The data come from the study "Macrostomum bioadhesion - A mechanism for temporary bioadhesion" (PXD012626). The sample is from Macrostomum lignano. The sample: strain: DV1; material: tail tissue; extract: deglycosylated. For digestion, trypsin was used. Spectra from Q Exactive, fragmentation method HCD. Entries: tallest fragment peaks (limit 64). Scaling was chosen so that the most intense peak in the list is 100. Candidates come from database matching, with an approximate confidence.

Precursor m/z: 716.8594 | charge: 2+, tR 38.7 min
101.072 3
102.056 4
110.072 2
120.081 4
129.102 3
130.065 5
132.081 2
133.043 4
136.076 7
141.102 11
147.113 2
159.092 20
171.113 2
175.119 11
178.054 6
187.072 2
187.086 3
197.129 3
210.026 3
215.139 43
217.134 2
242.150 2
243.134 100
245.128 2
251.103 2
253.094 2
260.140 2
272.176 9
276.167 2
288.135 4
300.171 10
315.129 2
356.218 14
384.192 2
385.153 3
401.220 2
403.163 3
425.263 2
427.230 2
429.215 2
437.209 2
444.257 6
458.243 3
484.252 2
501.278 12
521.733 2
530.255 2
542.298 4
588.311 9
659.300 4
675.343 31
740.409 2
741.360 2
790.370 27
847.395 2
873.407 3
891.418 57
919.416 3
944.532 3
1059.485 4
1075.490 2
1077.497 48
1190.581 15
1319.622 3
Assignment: IEIWTN[Deamidated]SSGPATR (confidence 99%)
Modified residues: deamidation on N6
Calculated mass: 1431.6994 Da
Intensity explained: 82%
Bond coverage: 11 of 12
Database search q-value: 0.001
Peak annotations: 102.06 -> Imm-E | 159.09 -> Imm-W | 175.12 -> y1 | 215.14 -> a2 | 243.13 -> b2 | 260.14 -> internal WT-CO | 272.18 -> internal IW-CO | 276.17 -> y2 | 288.14 -> internal WT | 300.17 -> internal IW | 356.22 -> b3 | 385.15 -> internal WTN[Deamidated]-H2O | 401.22 -> internal IWT | 403.16 -> internal WTN[Deamidated] | 427.23 -> y4-NH3 | 429.22 -> internal EIW | 437.21 -> y9-H2O^2 | 444.26 -> y4 | 484.25 -> y5-NH3 | 501.28 -> y5 | 542.30 -> b4 | 588.31 -> y6 | 675.34 -> y7 | 790.37 -> y8 | 873.41 -> y9-H2O | 891.42 -> y9 | 1059.49 -> y10-H2O | 1077.50 -> y10 | 1190.58 -> y11 | 1319.62 -> y12